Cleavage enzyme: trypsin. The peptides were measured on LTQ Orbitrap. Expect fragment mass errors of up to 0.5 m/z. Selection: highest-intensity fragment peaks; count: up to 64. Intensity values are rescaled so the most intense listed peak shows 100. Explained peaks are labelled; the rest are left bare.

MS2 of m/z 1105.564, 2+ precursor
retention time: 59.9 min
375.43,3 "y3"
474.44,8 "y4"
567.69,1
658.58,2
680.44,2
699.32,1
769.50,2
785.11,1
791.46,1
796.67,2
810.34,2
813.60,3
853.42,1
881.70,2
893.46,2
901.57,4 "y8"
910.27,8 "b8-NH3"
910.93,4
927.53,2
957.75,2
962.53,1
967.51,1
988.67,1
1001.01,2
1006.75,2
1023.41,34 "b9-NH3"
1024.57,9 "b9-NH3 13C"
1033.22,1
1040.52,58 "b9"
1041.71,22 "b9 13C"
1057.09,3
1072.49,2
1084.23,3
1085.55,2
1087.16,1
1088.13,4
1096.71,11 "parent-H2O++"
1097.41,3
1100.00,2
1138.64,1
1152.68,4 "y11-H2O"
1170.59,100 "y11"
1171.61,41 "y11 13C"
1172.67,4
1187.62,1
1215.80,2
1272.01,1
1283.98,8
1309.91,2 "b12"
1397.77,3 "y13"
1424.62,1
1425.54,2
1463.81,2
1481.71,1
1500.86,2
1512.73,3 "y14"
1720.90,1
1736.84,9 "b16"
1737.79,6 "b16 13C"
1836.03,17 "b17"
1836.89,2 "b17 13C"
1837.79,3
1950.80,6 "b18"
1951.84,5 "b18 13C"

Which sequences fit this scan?
- NLIDELDNIPGDDQAIVDLK, very high, 99%

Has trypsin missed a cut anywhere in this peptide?
It has none.

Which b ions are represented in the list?
b9, b12, b16, b17 and b18.

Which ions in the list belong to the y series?
y3, y4, y8, y11, y13 and y14.

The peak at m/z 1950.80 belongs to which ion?
m/z 1950.80 = b18; the first 18 residues (NLIDELDNIPGDDQAIVD), charge 1+.